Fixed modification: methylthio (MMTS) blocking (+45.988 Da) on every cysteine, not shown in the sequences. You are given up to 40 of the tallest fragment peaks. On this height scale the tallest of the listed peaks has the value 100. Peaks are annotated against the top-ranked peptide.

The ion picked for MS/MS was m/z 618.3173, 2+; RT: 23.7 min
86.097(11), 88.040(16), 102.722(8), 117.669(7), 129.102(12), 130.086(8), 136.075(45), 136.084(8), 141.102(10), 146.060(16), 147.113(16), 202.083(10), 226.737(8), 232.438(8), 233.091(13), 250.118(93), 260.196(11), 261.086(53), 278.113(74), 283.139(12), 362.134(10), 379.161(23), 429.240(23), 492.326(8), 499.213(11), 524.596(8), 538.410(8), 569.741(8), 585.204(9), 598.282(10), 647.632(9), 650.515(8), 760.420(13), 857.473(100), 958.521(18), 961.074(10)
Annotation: 857.473 (y(8)) | 250.118 (a(2)) | 278.113 (b(2)) | 261.086 (b(2)-NH3) | 136.075 (Y immonium) | 429.240 (y(8)++) | 379.161 (b(3)) | 958.521 (y(9)) | 147.113 (y(1)) | 760.420 (y(7)) | 129.102 (y(1)-H2O) | 283.139 (int PAN) | 260.196 (y(2)) | 499.213 (int PANSE) | 86.097 (L/I immonium) | 598.282 (int PANSEV) | 202.083 (int NS) | 362.134 (b(3)-NH3) | 130.086 (y(1)-NH3)
Likeliest peptide: NYTPANSEVLK
Conf.: very strong
Molecular formula: C54H86N14O19; Intensity explained: 78%; Cleavages seen: 5 of 10; Species: Diaphorina citri; Observed mass: 1234.620 Da; Order taken from the database: N1-Y2, A5-V9

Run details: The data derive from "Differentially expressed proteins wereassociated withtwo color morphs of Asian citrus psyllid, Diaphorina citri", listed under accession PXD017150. The sample was sourced from Diaphorina citri. Digestion of the proteins employed trypsin. Spectra were acquired on Q Exactive.